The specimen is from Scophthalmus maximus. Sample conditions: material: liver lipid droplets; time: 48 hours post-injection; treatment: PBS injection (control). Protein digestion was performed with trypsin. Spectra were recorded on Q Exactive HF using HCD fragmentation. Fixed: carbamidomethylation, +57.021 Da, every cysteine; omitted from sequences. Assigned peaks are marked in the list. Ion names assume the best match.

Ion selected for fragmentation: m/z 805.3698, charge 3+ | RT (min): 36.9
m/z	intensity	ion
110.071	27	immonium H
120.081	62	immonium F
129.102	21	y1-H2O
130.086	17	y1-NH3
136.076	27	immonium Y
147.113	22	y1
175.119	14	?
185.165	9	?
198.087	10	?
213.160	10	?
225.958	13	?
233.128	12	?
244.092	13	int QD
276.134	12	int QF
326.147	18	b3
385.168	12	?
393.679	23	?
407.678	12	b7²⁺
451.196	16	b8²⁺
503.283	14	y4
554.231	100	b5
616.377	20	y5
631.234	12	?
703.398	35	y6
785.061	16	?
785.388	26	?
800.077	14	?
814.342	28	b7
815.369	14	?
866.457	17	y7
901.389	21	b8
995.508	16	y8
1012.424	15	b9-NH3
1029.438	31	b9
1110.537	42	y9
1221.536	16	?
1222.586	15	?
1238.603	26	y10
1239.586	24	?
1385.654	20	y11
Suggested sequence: HSTNNPYSQFQDEYSLEQVK (confident, 99%)
Mods: none | Formula: C105H152N28O38 | Monoisotopic mass: 2413.0822 Da | Error: +2.2 ppm | Intensity explained: 72% | Bonds covered: 13 of 19 | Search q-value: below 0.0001 | Order taken from the database: H1-T3, P6-Y7, E17-V19